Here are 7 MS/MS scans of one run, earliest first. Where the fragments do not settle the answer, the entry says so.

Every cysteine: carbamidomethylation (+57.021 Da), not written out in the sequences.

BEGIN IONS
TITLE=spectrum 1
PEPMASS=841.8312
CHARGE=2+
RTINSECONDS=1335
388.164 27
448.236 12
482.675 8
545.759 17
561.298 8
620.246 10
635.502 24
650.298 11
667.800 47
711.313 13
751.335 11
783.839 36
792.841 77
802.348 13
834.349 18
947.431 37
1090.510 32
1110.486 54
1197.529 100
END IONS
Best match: YSHSYLS(ph)DSDTEAK
How sure: 90%
Alternatives: YSHSYLSDS(ph)DTEAK, probability 5%
PTMs: phosphorylation on S7 | Molecular formula: C68H100N17O31P | Error: -1.8 ppm | Taxon: Homo sapiens
Ions assigned (top candidate): y4 (448.236), y6 (650.298), b3 (388.164), b6 (751.335), y8-H3PO4 (834.349), y9-H3PO4 (947.431), y10-H3PO4 (1110.486), y11-H3PO4 (1197.529), y12-H3PO4^2 (667.800), y13-H3PO4^2 (711.313), b5-H2O (620.246), precursor-H3PO4^2 (792.841)

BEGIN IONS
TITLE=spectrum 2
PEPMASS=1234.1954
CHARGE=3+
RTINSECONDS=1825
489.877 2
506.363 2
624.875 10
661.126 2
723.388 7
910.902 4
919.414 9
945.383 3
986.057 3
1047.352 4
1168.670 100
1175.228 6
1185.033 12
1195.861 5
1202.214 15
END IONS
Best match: KS(ph)SFNVSDVARPEAAGS(ph)PPEEGGCTEGTPAKDHR
How sure: 15%
Alternatives: KSS(ph)FNVSDVARPEAAGS(ph)PPEEGGCTEGTPAKDHR, probability 15%; KSSFNVS(ph)DVARPEAAGS(ph)PPEEGGCTEGTPAKDHR, probability 10%
Ions assigned (top candidate): y6 (723.388), y17^2 (919.414), b8 (945.383), y17-NH3^2 (910.902)

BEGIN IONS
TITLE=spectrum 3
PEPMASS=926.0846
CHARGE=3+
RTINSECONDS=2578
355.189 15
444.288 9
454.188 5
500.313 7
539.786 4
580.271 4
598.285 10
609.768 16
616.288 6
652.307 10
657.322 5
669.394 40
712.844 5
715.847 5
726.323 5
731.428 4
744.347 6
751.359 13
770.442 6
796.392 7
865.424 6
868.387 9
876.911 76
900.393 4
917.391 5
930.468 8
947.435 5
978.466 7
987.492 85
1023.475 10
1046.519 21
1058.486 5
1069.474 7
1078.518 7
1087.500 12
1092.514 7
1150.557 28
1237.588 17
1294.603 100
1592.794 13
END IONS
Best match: TASISSSPSEGT(ph)PTVGSYGCTPQSLPK
How sure: 45%
Alternatives: TASISSS(ph)PSEGTPTVGSYGCTPQSLPK, probability 20%; TASISS(ph)SPSEGTPTVGSYGCTPQSLPK, probability 5%; TASIS(ph)SSPSEGTPTVGSYGCTPQSLPK, probability 5%
Ions assigned (top candidate): y6 (669.394), y7 (770.442), y8 (930.468), y9 (987.492), y10 (1150.557), y11 (1237.588), y12 (1294.603), y15^2 (796.392), b10 (947.435), b7-H2O (616.288), b12-H3PO4 (1087.500)

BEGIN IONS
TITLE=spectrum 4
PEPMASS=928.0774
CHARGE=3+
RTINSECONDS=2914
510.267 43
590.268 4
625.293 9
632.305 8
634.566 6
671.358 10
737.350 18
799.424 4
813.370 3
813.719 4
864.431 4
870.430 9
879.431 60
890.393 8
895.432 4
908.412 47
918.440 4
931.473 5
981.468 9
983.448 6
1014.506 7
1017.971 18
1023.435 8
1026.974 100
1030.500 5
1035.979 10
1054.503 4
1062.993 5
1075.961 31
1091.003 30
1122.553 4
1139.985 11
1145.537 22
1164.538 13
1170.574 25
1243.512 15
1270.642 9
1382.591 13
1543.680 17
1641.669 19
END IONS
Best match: GDLAFGAPGPRPPS(ph)PFDDPADDPEHK
How sure: 90%
Alternatives: -
PTMs: phosphorylation on S14 | Molecular formula: C120H173N32O43P | Error: +1.1 ppm | Taxon: Homo sapiens
Ions assigned: y4 (510.267), y5 (625.293), y8 (908.412), y9 (1023.435), y12 (1382.591), y19^2 (1075.961), y21^2 (1139.985), b7 (632.305), y8-H2O (890.393), y19-H3PO4^2 (1026.974), y21-H3PO4^2 (1091.003), y22-H3PO4^2 (1164.538)

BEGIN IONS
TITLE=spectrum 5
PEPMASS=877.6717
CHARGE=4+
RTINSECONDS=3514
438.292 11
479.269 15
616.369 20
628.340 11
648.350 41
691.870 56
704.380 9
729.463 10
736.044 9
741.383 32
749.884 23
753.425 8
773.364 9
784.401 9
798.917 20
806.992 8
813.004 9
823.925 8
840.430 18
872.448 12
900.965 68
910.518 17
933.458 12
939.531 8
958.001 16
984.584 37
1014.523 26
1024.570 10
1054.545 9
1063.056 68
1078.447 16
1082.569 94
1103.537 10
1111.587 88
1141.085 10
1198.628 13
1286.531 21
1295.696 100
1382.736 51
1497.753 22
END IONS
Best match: KEELGASS(ph)PSYGPPNLGFVDSPSSGTHLGGLELK
How sure: 50%
Alternatives: KEELGAS(ph)SPSYGPPNLGFVDSPSSGTHLGGLELK, probability 15%; KEELGASSPSY(ph)GPPNLGFVDSPSSGTHLGGLELK, probability 15%; KEELGASSPS(ph)YGPPNLGFVDSPSSGTHLGGLELK, probability 10%
Taxon: Homo sapiens
Ions assigned (top candidate): y6 (616.369), y7 (729.463), y10 (1024.570), y12 (1198.628), y13 (1295.696), y13^2 (648.350), y14 (1382.736), y14^2 (691.870), y15 (1497.753), y16^2 (798.917), y17^2 (872.448), y18^2 (900.965), y20^2 (1014.523), y21^2 (1063.056), y22^2 (1111.587), y22^3 (741.383), b6 (628.340), b12 (1286.531), y21-NH3^2 (1054.545)

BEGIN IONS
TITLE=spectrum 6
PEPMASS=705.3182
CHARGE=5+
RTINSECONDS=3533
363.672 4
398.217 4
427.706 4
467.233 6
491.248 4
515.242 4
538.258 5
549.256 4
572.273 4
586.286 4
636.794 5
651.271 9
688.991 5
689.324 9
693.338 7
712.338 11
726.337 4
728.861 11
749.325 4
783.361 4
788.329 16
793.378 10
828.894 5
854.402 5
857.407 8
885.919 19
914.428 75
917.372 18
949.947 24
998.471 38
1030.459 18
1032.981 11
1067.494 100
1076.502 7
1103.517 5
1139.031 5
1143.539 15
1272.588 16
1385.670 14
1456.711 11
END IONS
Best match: STAPSAAASASASAAASS(ph)PAGGGAEALELLEHCGVCR
How sure: 90%
Alternatives: -
PTMs: phosphorylation on S18 | Molecular formula: C139H229N44O57PS2 | Error: -0.2 ppm | Taxon: Homo sapiens
Ions assigned: y5 (651.271), y6 (788.329), y7 (917.372), y8 (1030.459), y9 (1143.539), y9^2 (572.273), y10 (1272.588), y10^2 (636.794), y11 (1385.670), y11^2 (693.338), y12 (1456.711), y12^2 (728.861), y13^2 (793.378), y14^2 (828.894), y15^2 (857.407), y16^2 (885.919), y17^2 (914.428), y18^2 (949.947), y19^2 (998.471), b6 (515.242), b7 (586.286), y20-H3PO4^2 (1032.981), y21-H3PO4^2 (1076.502), b9-H2O (726.337)

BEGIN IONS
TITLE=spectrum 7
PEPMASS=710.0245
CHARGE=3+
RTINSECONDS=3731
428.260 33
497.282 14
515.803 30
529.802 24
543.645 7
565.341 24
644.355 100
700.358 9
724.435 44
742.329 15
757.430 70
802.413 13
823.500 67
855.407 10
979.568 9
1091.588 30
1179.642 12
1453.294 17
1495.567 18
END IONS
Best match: KGLPLGSAVSS(ph)PVLFS(ph)PVGR
How sure: 70%
Alternatives: KGLPLGSAVS(ph)SPVLFS(ph)PVGR, probability 15%
Taxon: Homo sapiens
Ions assigned (top candidate): y4 (428.260), y6 (742.329), y7 (855.407), b8 (724.435), b9 (823.500), y5-H3PO4 (497.282), y6-H3PO4 (644.355), y7-H3PO4 (757.430)

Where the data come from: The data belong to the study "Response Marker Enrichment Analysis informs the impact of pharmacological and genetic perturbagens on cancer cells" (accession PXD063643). Source organism: Homo sapiens. This study builds and validates an enrichment method, Response Marker Enrichment Analysis, for inferring the effects of drugs on cancer cells from proteomics data. In this phosphoproteomics set, three acute myeloid leukaemia cell lines (P31/FUJ, MV4-11, HL-60) were treated with cytarabine for 2, 6 or 24 hours or left as controls, in triplicate, to build compound activity marker signatures. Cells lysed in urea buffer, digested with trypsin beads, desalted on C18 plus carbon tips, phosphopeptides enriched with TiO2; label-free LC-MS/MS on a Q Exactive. Experimental condition: strain: HL-60; material: acute myeloid leukaemia cell line cells; health: acute myeloid leukaemia; extract: phosphopeptide enrichment (TiO2). The digest was prepared with trypsin. The instrument was Q Exactive.